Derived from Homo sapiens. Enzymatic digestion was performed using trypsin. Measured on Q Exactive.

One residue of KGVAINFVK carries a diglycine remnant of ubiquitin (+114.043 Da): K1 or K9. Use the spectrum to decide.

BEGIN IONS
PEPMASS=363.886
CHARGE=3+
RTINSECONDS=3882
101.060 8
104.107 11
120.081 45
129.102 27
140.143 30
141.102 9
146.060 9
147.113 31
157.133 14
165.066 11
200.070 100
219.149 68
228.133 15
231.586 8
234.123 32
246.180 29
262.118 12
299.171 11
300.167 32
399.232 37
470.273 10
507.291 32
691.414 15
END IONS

The modification must be on K1, not on K9, to fit y_1 at 147.113, b_2 at 300.167 and b_3 at 399.232. So it is K1: K[+114.0429]GVAINFVK.

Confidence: 99%
Annotation: 147.113 -> y_1, 246.180 -> y_2, 507.291 -> y_4, 691.414 -> y_6, 300.167 -> b_2, 399.232 -> b_3, 470.273 -> b_4, 129.102 -> y_1-H2O, 228.133 -> internal GVA, 299.171 -> internal AIN, 120.081 -> immonium F